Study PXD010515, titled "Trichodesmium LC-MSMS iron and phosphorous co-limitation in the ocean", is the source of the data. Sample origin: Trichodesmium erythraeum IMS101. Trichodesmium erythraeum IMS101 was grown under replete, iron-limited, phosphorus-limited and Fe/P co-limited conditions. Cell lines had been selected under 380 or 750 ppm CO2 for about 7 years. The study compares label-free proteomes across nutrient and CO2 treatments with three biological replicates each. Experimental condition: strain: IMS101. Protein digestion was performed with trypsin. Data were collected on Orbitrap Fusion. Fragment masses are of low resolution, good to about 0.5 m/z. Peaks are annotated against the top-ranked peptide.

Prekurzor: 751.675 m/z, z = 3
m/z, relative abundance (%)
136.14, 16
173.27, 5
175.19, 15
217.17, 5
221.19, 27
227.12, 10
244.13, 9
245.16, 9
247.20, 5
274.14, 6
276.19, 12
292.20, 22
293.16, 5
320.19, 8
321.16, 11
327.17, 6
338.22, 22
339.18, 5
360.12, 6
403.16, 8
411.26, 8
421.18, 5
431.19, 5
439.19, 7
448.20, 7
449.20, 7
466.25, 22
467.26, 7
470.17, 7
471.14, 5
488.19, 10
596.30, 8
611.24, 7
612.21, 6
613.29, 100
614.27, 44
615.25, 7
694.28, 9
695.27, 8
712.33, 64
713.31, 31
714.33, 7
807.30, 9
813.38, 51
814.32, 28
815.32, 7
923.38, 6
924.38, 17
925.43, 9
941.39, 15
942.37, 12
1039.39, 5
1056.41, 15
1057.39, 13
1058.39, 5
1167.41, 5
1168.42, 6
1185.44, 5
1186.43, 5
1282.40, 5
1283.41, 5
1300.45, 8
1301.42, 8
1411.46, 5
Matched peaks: y1 +R at 175.19 | y2 +Y at 338.22 | y3 +Q at 466.25 | y4 +F at 613.29 | y6 +TV at 813.38 | y7 +Q at 941.39 | y8 +D at 1056.41 | y9 +E at 1185.44 | y10 +D at 1300.45 | b2 +YG at 221.19 | b3 +A at 292.20 | b4 +F at 439.19 | b6 +GD at 611.24 | y2-H2O at 320.19 | y2-NH3 at 321.16 | y3-H2O at 448.20 | y4-NH3 at 596.30 | y7-NH3 at 924.38 | y8-NH3 at 1039.39 | b3-H2O at 274.14 | b4-H2O at 421.18 | b8-H2O at 807.30 | a4 at 411.26 | b7-H2O or y5-H2O at 694.28 | y5 or b7 at 712.33 | immonium Y at 136.14 | y3 iso1 at 467.26 | y4 iso1 at 614.27 | y6 iso1 at 814.32 | y7-NH3 iso1 at 925.43 | y10 iso1 at 1301.42
Proposed peptide: YGAFGDTIQDEDQTVFQYR
Estimated confidence: 0.99
Also possible: none found
Matched intensity: 70%; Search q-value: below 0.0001; Protein match: Carbohydrate-selective porin OprB (Tery_1234, Q116J0); Position in protein: 250-268; Neutral mass: 2252.003 Da; Order not fixed by the main ion series: Y1-G2, G5-D6, T7-Q9, T14-V15